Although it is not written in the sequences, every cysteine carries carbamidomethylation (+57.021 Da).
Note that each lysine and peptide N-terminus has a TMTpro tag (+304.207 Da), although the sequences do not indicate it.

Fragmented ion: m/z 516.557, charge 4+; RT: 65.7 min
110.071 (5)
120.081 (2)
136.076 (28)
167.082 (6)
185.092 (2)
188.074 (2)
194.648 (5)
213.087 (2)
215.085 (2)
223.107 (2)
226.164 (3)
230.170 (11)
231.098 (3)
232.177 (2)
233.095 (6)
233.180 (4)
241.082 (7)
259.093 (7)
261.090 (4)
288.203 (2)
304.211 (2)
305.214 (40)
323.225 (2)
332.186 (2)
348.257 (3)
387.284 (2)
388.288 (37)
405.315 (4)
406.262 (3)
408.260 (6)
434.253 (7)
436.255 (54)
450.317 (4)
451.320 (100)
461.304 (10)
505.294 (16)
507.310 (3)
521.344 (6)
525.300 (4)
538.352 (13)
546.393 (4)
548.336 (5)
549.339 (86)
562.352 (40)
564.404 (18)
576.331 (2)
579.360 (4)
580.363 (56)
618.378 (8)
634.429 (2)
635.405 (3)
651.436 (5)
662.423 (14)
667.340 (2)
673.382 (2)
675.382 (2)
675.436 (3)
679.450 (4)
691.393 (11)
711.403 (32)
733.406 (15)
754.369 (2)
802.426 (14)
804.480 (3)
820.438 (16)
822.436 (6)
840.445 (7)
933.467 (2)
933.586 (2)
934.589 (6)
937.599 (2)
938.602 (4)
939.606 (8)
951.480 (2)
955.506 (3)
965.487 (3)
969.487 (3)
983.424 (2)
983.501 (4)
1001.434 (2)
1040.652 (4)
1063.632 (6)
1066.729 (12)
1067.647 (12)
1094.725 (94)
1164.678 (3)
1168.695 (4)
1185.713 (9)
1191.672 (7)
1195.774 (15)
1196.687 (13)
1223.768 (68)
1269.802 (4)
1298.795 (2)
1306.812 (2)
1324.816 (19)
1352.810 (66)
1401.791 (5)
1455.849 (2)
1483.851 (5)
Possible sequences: {"MILKEEMEK": "99%"}
Formula: C73[13C]21H162N14[15N]6O25S2; Share of listed intensity explained: 67%; Bonds covered: 8 of 8
Fragment assignments:
y1++: 226.164
EE-CO internal: 231.098
EM-CO internal: 233.095
EE-H2O internal: 241.082
EE internal: 259.093
EM internal: 261.090
whole tag: 305.214
a1: 408.260
b1: 436.255
y1: 451.320
a2: 521.344
LK internal: 546.393
b2: 549.339
y2-H2O: 562.352
y2: 580.363
a3: 634.429
b3: 662.423
KEE-H2O internal: 673.382
LKE internal: 675.436
KEE internal: 691.393
y3: 711.403
LKEE internal: 804.480
y4-H2O: 822.436
y4: 840.445
y5-H2O: 951.480
y5: 969.487
a4: 1066.729
b4: 1094.725
a5: 1195.774
b5: 1223.768
a6: 1324.816
b6: 1352.810
y6: 1401.791
a7: 1455.849
b7: 1483.851

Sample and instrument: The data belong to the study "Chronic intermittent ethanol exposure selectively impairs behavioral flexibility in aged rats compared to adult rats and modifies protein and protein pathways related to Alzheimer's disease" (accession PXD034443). This sample is of Rattus norvegicus origin. Sample details: material: hippocampus; time: young adult (8 weeks old at start); tmt mix: ethanol gavage and water gavage rats; fraction: 10. Protease: trypsin. Note that the instrument was Q Exactive HF.